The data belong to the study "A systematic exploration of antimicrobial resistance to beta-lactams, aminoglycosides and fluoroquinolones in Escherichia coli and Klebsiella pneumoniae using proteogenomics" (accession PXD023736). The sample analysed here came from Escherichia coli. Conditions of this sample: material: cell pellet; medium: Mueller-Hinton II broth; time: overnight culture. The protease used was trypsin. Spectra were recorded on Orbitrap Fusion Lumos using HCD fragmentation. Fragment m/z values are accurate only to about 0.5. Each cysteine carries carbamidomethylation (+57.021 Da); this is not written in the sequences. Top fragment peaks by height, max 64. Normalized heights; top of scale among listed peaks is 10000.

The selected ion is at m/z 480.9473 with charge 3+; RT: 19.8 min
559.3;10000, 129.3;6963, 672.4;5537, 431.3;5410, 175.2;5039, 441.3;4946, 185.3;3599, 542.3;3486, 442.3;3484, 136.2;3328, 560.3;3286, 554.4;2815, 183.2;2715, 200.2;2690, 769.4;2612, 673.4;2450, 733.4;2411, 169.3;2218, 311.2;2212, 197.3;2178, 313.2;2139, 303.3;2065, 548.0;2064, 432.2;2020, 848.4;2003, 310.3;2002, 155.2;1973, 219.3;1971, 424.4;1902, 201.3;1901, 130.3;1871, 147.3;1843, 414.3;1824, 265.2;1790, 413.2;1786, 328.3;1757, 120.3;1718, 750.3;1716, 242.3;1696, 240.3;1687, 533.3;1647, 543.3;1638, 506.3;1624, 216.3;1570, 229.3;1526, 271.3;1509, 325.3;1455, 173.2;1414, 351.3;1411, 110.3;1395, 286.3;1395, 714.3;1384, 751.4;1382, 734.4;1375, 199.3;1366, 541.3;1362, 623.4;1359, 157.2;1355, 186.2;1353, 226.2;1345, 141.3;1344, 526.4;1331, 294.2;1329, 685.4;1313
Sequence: KAQLLSQIQQQR
Reliability: 0.99
Modifications: none
Elemental formula: C61H109N21O19
Theoretical neutral mass: 1439.8209 Da
Intensity explained: 40%
Source protein: Uncharacterized protein YqjK (yqjK, Q47710)
Residues: 11-22
Order taken from the database: K1-A2, S6-Q7
Annotation:
- y4, 559.3
- y5, 672.4
- y3, 431.3
- y1, 175.2
- b4, 441.3
- y4 13C, 560.3
- b5, 554.4
- b2, 200.2
- b7, 769.4
- y5 13C, 673.4
- b3-17, 311.2
- y2, 303.3
- y3 13C, 432.2
- b3-18, 310.3
- y3-18 or a4, 413.2
- b3, 328.3
- y4-18, 541.3
- y1-18, 157.2